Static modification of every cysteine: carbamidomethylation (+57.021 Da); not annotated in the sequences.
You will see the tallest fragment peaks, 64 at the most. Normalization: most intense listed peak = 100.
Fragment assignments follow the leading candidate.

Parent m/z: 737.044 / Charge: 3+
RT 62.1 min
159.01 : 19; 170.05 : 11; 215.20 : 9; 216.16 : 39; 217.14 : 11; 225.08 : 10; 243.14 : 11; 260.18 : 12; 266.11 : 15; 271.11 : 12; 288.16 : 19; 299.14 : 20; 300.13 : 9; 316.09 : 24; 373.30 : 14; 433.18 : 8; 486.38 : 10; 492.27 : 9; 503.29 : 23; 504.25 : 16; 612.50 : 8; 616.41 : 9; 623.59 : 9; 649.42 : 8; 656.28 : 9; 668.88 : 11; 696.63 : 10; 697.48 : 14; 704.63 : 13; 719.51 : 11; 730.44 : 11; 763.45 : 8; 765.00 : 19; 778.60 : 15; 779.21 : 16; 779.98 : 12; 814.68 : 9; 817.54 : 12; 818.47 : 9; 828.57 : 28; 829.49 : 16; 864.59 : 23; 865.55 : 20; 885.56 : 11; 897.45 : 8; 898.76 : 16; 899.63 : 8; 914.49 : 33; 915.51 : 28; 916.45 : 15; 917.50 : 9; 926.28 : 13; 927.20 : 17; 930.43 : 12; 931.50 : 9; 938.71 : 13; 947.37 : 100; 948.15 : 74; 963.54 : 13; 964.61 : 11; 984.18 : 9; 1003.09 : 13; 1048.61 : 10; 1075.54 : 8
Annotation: 243.14 y2-NH3, 260.18 y2, 288.16 a2, 316.09 b2, 373.30 y3, 486.38 y4, 492.27 b4-H2O, 649.42 y5, 763.45 y6, 864.59 y7, 947.37 y17^2, 963.54 y8, 1075.54 y9-NH3
Sequence: WEPPKYDGGSQ[+0.9840]VTNYILLK
Posterior probability: 65%
Other possibilities: WEPPKYDGGSQVTN[+0.9840]YILLK, 20%
Positional isomers that this scan does not fully resolve.
Source protein: Titin (TTN, Q8WZ42) | Precursor neutral mass: 2208.110 Da

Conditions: Taxonomy: Homo sapiens. Sample details: material: skeletal muscle biopsy; clinical group: healthy (no neuromuscular disorder); extract: whole tissue protein lysate, tryptic digest. Cleaved with trypsin. Instrument: Orbitrap Fusion Lumos, HCD. Low-resolution MS/MS; allow 0.5 m/z on fragment masses.